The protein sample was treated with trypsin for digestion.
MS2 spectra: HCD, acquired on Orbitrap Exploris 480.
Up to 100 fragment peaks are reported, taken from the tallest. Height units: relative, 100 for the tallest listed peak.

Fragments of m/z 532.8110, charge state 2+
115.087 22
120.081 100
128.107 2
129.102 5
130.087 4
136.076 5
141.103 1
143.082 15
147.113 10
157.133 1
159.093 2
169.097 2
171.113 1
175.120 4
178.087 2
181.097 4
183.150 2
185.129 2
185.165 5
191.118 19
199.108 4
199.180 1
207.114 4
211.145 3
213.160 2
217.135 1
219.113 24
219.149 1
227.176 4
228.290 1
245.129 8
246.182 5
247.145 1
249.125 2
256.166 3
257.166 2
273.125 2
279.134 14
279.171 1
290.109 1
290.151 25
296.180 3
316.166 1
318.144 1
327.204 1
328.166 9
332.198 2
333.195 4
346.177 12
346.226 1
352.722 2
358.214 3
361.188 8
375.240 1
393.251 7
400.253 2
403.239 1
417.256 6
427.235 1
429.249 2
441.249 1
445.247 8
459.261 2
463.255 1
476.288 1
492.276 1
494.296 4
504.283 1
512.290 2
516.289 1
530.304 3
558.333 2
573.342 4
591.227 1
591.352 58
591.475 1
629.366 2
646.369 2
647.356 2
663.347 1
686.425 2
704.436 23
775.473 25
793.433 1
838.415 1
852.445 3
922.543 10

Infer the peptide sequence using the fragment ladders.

With m/z 532.8110 and charge 2+, the precursor has a neutral mass of 1063.607 Da.

The y series is read from the C-terminus and starts from water plus a proton (19.018):
y1 147.113: +128.095 = K
y2 246.182: +99.069 = V
y3 393.251: +147.069 = F
y4 494.296: +101.045 = T
y5 591.352: +97.056 = P
y6 704.436: +113.084 = L/I
y7 775.473: +71.037 = A
y8 922.543: +147.070 = F
Delta mass, final y ion to intact peptide (MH+): 142.07 = tentatively A + A

Series: b; read from: N-terminus; start: a proton (1.007):
b2 143.082: +142.075 = tentatively A + A
b3 290.151: +147.069 = F
b4 361.188: +71.037 = A

Sequence with mass gaps: <142.075>FALPTFVK. L is written for L/I.

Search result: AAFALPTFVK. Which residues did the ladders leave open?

142.075: AA, 142.074 by calculation
Its calculated mass is 1063.607 Da, and the precursor gives 1063.607.

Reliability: 0.99
Fragment matches:
115.087 a2
120.081 F immonium
129.102 y1-H2O
130.087 y1-NH3
143.082 b2
147.113 y1
157.133 int. AL-CO
171.113 int. PT-CO
181.097 int. PT-H2O
183.150 int. LP-CO
185.129 int. AL
191.118 int. AF-CO
199.108 int. PT
211.145 int. LP
219.113 int. AF
219.149 int. FV-CO
246.182 y2
247.145 int. FV
249.125 int. TF
290.151 b3
296.180 y5++
328.166 int. PTF-H2O
332.198 int. FAL
333.195 a4
346.177 int. PTF
352.722 y6++
361.188 b4
375.240 y3-H2O
393.251 y3
429.249 int. FALP
445.247 int. PTFV
459.261 int. LPTF
476.288 y4-H2O
494.296 y4
573.342 y5-H2O
591.352 y5
686.425 y6-H2O
704.436 y6
775.473 y7
922.543 y8